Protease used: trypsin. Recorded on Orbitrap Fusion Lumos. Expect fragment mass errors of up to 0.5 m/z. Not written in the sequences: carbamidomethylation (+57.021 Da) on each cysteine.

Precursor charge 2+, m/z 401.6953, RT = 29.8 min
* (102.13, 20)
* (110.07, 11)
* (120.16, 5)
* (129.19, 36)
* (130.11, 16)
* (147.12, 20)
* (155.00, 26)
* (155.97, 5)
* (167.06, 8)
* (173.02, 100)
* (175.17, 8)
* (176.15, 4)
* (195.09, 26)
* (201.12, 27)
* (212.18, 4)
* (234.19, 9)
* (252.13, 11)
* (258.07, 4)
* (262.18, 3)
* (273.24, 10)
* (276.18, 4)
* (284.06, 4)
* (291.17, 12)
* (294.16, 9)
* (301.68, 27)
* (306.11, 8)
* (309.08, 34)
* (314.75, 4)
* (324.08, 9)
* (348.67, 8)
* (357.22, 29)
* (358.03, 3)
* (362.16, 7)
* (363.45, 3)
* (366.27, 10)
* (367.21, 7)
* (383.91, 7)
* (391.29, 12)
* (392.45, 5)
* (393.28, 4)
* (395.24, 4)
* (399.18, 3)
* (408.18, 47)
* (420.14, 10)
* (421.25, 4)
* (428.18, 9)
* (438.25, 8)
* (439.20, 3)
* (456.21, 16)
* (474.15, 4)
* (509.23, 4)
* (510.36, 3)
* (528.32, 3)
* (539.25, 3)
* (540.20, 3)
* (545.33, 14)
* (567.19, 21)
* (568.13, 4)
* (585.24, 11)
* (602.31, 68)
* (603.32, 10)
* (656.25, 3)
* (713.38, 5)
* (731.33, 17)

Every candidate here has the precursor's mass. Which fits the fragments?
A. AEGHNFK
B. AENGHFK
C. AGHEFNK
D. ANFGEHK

A, which is AEGHNFK. A count of matched b and y ions gives 14 for A, 10 for B, 7 for C and 6 for D.

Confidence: confident
Identified fragments: imm. H 110.07 | imm. F 120.16 | y1-H2O 129.19 | y1 147.12 | a2 173.02 | b2 201.12 | b3 258.07 | y4^2+ 273.24 | y2-H2O 276.18 | y2 294.16 | y5^2+ 301.68 | y6^2+ 366.27 | y3-NH3 391.29 | b4 395.24 | y3 408.18 | b5 509.23 | y4-NH3 528.32 | y4 545.33 | y5-NH3 585.24 | y5 602.31 | y5 isotope 603.32 | b6 656.25 | y6-H2O 713.38 | y6 731.33